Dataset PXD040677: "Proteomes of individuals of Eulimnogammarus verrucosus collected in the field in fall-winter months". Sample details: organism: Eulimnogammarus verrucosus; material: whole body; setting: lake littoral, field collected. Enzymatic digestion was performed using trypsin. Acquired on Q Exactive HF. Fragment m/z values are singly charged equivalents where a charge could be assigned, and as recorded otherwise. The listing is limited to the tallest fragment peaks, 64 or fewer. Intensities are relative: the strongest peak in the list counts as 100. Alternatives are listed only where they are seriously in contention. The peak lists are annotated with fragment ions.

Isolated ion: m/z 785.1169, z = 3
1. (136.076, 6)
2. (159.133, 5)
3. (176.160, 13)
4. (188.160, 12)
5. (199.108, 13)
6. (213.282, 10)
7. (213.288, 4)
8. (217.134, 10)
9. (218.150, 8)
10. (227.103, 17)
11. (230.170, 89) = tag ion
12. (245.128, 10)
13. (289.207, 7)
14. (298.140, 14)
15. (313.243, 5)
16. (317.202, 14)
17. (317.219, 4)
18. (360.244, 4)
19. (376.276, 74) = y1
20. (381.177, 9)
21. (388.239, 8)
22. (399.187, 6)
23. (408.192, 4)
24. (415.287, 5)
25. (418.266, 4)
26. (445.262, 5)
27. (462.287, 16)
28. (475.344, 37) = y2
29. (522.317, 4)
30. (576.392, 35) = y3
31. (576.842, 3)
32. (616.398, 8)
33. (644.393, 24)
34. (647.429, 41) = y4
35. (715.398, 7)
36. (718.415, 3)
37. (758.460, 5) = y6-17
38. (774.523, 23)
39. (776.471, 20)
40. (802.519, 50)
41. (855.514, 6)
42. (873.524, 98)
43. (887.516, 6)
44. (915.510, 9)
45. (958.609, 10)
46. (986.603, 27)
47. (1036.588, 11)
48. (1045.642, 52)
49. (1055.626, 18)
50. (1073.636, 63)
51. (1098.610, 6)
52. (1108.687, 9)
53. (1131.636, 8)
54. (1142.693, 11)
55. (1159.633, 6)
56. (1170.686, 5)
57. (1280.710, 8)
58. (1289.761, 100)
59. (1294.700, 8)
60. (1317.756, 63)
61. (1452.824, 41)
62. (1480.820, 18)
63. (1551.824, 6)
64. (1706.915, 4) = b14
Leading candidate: (+229.16)-RAVPRQDIDSPNAGATVK(+229.16) 0.75; else anything else 0.25
Measured neutral mass: 2352.329 Da